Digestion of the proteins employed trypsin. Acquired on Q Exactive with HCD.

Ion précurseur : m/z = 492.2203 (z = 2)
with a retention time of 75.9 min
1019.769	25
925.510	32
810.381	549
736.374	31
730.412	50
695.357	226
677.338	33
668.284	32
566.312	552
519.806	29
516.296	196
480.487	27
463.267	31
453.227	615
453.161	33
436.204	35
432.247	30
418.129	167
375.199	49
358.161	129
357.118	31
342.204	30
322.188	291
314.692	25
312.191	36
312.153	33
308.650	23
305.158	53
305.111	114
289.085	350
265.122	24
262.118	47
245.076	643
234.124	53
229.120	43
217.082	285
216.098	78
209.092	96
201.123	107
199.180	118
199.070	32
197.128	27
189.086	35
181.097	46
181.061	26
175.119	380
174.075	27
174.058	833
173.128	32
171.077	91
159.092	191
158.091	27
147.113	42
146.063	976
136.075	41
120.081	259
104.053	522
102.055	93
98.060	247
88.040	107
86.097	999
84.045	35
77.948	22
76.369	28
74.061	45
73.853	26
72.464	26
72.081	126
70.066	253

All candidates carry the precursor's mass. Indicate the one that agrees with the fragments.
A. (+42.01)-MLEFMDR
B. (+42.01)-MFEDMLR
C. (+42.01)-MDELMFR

Answer: C ((+42.01)-MDELMFR).

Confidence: 99%
Fragment matches: imm L/I (86.097), a(1) (146.063), b(1) (174.058), internal DE (245.076), y(3) (453.227), y(4) (566.312), y(6) (810.381), imm M (104.053), y(1) (175.119), b(2) (289.085), y(2) (322.188), internal DE-CO (217.082), imm F (120.081), y(5) (695.357), b(3) (418.129), internal DEL (358.161), imm D (88.040), imm E (102.055), y(2)-NH3 (305.158), imm E-H2O (84.045), y(3)-NH3 (436.204), y(5)-H2O (677.338), y(1)-NH3 (158.091)